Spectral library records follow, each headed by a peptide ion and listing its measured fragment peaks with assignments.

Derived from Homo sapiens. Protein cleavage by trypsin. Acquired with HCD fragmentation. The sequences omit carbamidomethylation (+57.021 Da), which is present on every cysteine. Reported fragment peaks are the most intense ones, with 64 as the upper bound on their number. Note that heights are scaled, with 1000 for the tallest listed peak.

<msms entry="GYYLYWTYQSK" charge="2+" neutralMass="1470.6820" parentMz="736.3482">
<mz>100.49 101.07 110.07 120.08 127.40 128.11 129.10 130.09 134.15 136.08 147.11 193.10 208.10 221.09 234.15 237.12 246.18 249.16 260.20 277.16 300.16 339.14 345.88 361.21 362.21 376.41 384.16 448.14 497.25 519.63 525.27 567.81 626.31 634.10 650.85 664.75 665.87 672.89 700.31 704.40 706.38 714.44 723.38 728.90 729.41 750.45 810.43 810.94 812.39 830.46 843.58 862.41 866.99 867.98 914.03 975.45 981.01 981.52 995.57 1072.61 1088.58 1251.68 1419.27 1456.26</mz>
<intensity>38 70 87 79 42 66 170 101 42 1000 222 361 38 210 138 38 175 129 43 133 39 63 41 42 88 36 384 43 90 43 163 45 214 39 46 43 37 42 41 46 47 47 55 112 127 83 167 159 453 54 39 43 108 41 42 450 173 270 68 41 142 108 64 43</intensity>
<assignment>"" "imm(Q)" "" "" "" "" "y1-H2O" "y1-NH3" "" "imm(Y)" "y1" "a2" "" "b2" "y2" "" "" "" "" "" "" "" "" "" "y3" "" "b3" "" "" "" "y4" "" "y5" "" "" "" "" "" "" "" "" "" "" "" "" "" "" "" "y6" "" "" "" "" "" "" "y7" "" "" "" "" "" "" "" ""</assignment>
</msms>
Posterior probability: 99%

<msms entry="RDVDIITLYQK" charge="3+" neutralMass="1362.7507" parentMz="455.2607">
<mz>101.07 120.08 129.10 130.09 136.08 147.11 181.10 187.14 197.13 207.11 215.14 233.17 239.15 240.14 249.16 257.16 258.15 261.12 272.14 275.10 275.17 277.16 292.13 310.21 324.69 371.20 378.20 403.20 405.21 407.22 414.25 438.24 440.77 469.20 486.23 508.29 551.32 571.32 599.32 635.34 648.37 652.37 678.39 684.41 712.40 765.44 795.43 813.45</mz>
<intensity>37 167 85 33 189 79 65 147 11 17 124 65 31 34 25 74 121 19 35 24 110 31 115 20 23 44 28 33 16 25 37 215 23 29 1000 25 127 34 583 22 60 351 41 39 80 79 41 28</intensity>
<assignment>"imm(Q)" "" "y1-H2O" "y1-NH3" "imm(Y)" "y1" "" "internal-IT-CO" "internal-IT-H2O" "" "internal-IT" "" "" "" "internal-LY-CO" "y2-H2O" "y2-NH3" "" "b2" "" "y2" "internal-LY" "internal-YQ" "" "" "b3" "internal-TLY" "" "internal-LYQ" "b7^2+" "" "y3" "" "b4-NH3" "b4" "" "y4" "a5" "b5" "y5-NH3" "" "y5" "" "a6" "b6" "" "b7-H2O" "b7"</assignment>
</msms>
Posterior probability: 99%